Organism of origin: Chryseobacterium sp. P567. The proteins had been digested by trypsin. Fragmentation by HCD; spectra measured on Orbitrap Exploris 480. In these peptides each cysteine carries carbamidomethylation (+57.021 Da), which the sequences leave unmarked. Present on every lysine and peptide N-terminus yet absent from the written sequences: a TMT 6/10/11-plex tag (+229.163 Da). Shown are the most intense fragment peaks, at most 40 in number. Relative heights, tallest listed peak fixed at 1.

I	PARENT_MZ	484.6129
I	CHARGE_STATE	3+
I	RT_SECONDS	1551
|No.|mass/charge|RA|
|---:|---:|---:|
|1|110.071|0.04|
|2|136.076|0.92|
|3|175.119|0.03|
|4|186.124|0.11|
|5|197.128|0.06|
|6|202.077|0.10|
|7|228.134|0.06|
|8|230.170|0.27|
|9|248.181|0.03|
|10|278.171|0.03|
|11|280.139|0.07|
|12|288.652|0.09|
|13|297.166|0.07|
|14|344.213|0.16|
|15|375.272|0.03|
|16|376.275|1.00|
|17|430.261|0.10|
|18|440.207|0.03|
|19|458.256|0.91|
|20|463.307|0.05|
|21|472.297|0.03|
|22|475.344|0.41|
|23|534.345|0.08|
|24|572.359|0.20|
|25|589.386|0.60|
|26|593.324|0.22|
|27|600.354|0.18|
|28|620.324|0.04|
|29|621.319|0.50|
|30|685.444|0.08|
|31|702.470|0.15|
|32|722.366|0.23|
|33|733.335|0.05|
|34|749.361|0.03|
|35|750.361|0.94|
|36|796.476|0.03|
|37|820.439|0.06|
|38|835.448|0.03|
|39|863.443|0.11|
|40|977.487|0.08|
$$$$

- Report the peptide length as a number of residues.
  Peptide length = 8 residues.

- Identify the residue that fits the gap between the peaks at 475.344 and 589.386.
  With a residue mass of 114.043, asparagine (N) matches the gap of 114.042.

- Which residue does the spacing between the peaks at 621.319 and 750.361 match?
  Gap: 129.042 | Match: glutamate (E) | Residue mass: 129.043

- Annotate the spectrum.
  - y1, 376.275
- b4, 750.361
- immonium Y, 136.076
- b2, 458.256
- y3, 589.386
- b3, 621.319
- y2, 475.344
- tag ion, 230.170
- a4, 722.366
- a3, 593.324
- y3-NH3, 572.359
- b1, 344.213
- y4, 702.470
- b5, 863.443
- a2, 430.261
- b6, 977.487
- y4-NH3, 685.444
- int(IN), 228.134
- b4-NH3, 733.335
- a5, 835.448

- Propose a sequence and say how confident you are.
  NNYEINVK
How sure: very high
Other possibilities: none found

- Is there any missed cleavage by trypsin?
  No.

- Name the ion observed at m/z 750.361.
  m/z: 750.361 | Ion: b4 | Description: the first 4 residues (NNYE), charge 1+

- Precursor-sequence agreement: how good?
  Taking 484.6135 as the calculated m/z, the error equals -1.2 ppm.